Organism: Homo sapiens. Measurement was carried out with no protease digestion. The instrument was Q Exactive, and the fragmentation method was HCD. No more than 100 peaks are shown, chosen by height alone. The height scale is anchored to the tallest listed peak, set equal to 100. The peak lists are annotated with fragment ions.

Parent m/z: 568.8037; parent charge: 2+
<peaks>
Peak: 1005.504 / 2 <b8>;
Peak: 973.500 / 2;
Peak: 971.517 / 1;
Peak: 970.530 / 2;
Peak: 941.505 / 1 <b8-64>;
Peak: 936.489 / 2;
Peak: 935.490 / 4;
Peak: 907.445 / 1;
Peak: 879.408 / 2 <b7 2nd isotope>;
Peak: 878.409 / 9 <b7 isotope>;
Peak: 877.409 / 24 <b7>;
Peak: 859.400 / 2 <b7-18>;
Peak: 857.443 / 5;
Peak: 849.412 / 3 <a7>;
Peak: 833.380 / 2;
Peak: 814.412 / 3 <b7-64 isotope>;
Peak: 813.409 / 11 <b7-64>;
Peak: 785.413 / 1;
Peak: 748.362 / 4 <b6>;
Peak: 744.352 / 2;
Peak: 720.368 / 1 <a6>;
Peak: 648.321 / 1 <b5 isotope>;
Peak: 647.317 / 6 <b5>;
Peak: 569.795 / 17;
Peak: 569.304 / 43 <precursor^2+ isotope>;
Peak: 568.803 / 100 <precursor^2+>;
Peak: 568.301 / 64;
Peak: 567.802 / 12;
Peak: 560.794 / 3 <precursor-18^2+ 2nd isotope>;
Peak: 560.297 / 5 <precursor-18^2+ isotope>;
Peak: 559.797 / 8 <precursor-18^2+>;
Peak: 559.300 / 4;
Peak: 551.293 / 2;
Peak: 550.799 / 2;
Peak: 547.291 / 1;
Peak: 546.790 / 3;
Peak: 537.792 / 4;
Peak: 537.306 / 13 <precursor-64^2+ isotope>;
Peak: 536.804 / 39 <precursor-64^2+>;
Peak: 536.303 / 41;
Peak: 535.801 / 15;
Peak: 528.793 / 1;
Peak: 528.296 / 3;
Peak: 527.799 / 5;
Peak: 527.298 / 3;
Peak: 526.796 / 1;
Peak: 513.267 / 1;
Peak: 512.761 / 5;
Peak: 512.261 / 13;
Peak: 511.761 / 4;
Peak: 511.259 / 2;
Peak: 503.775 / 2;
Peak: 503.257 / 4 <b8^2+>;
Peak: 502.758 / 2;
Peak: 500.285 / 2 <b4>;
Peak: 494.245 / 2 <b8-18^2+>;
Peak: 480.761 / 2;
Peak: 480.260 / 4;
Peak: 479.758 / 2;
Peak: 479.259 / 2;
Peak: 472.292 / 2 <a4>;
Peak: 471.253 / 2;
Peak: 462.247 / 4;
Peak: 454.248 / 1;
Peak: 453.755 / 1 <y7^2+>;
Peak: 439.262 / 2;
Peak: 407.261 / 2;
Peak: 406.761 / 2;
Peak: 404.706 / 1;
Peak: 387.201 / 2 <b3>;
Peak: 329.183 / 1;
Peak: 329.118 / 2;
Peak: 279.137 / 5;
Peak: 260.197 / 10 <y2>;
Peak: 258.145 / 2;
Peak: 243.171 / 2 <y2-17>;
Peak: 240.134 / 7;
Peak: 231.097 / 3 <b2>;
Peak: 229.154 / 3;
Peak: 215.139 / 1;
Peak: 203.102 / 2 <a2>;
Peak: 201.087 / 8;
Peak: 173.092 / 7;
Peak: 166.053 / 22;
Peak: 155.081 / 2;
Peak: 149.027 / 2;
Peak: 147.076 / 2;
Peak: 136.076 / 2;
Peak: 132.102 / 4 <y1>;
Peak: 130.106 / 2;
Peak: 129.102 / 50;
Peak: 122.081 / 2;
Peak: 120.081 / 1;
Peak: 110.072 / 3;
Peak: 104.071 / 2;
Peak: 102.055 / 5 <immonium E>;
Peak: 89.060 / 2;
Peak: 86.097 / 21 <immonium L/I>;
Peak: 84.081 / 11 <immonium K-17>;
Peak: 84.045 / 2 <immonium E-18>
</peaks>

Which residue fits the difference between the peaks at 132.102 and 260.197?
That is a gap of 128.095, so it matches lysine (K) (residue mass 128.095).

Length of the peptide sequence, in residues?
9 residues.

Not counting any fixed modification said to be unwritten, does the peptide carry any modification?
Yes, the peptide bears oxidation on M5.

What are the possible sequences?
TERIM[+15.9949]TEKL
How sure: 0.99

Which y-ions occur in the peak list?
y1, y2 and y7.